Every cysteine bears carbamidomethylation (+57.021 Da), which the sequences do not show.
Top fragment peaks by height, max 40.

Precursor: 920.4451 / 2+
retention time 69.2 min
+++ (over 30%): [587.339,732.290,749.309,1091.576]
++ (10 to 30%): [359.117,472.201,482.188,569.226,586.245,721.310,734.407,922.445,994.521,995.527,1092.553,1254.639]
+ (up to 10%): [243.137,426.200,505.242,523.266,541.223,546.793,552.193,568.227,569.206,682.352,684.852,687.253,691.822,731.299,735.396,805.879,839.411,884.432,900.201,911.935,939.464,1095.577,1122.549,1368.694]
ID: NDELNYPPYFPELTK - 0.99
Modifications: none | Formula: C86H122N18O27 | Monoisotopic mass: 1838.8727 Da | Explained intensity: 61% | Bonds covered: 7 of 14 | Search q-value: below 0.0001 | Measured neutral mass: 1838.876 Da
Assignments: 359.117 [b3], 472.201 [b4], 505.242 [PPYF internal], 586.245 [b5], 587.339 [y5], 721.310 [a6], 731.299 [b6-H2O], 734.407 [y6], 749.309 [b6], 911.935 [precursor-NH3++], 994.521 [y8], 995.527 [y8 isotope], 1091.576 [y9], 1254.639 [y10]

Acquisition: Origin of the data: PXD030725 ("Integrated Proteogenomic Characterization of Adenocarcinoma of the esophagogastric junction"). Organism: Homo sapiens. Sample conditions: material: esophagogastric junction tissue. The protease used was trypsin. Recorded on autoflex.